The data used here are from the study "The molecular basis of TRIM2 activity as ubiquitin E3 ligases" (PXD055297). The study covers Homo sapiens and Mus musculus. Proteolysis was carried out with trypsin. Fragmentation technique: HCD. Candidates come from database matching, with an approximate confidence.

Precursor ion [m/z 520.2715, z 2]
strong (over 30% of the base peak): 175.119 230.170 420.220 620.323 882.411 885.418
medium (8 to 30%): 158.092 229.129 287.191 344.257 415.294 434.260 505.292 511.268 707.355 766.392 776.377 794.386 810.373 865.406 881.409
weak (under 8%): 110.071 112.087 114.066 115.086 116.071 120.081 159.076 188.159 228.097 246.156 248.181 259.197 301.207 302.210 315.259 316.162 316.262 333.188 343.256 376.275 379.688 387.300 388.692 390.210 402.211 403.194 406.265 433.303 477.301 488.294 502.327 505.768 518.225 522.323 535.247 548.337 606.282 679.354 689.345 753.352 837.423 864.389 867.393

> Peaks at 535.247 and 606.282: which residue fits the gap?
The spacing of 71.035 matches alanine (A), whose residue mass is 71.037.

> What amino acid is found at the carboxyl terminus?
Arginine, R.

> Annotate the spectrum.
y1 +R (175.12) | y2 +A (246.16) | y3 +S (333.19) | y4 +S (420.22) | y5 +D (535.25) | y6 +A (606.28) | y7 +F (753.35) | b1 +(+229.16)-G (287.19) | b2 +F (434.26) | b3 +A (505.29) | b4 +D (620.32) | b5 +S (707.36) | b6 +S (794.39) | y1-NH3 (158.09) | y2-NH3 (229.13) | y3-NH3 (316.16) | y4-H2O (402.21) | y4-NH3 (403.19) | y5-NH3 (518.23) | b5-H2O (689.35) | b6-H2O (776.38) | a1 (259.20) | a2 (406.27) | a3 (477.30) | a6 (766.39) | parent-H2O²⁺ (511.27) | internal SA (159.08) | immonium R-NH3 (112.09) | immonium F (120.08) | whole tag (230.17)

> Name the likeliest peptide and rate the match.
(+229.16)-GFADSSAR
Confidence in the match: 99%

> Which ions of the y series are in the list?
y1, y2, y3, y4, y5, y6 and y7.